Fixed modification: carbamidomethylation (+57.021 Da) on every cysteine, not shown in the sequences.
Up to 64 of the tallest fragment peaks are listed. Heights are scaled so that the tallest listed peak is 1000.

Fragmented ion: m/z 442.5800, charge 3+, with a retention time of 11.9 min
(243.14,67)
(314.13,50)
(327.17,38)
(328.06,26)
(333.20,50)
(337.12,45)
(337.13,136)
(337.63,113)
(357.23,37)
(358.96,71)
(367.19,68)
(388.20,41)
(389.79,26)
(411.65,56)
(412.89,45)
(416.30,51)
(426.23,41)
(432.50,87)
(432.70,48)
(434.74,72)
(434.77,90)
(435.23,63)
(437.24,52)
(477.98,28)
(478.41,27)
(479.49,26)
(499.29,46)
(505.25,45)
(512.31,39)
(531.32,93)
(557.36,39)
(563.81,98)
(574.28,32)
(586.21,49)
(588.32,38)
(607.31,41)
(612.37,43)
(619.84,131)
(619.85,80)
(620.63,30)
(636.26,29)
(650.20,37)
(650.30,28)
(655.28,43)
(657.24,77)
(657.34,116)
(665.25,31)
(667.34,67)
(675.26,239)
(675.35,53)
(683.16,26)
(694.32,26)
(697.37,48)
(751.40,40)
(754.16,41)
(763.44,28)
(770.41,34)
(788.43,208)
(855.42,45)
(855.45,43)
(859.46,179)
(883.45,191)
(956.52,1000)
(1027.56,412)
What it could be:
* AQVAPAEQDKLR 99%
Elemental formula: C56H96N18O19 | Calculated mass: 1324.7099 Da | Explained intensity: 41% | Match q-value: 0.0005 | Taxon: Chlamydomonas reinhardtii | Precursor neutral mass: 1324.718 Da | Stretches of unproven order: A1-Q2, K10-R12
Peak assignments: 416.30 y3, 531.32 y4, 788.43 y6, 859.46 y7, 956.52 y8, 1027.56 y9, 563.81 y10++, 667.34 b7, 770.41 y6-H2O, 650.30 b7-NH3

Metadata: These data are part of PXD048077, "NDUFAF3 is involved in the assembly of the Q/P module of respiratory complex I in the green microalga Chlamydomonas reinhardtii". The sample is from Chlamydomonas reinhardtii. Experimental condition: material: purified mitochondria; extract: immunoprecipitation eluate. The digestion used trypsin. Instrument: Q Exactive.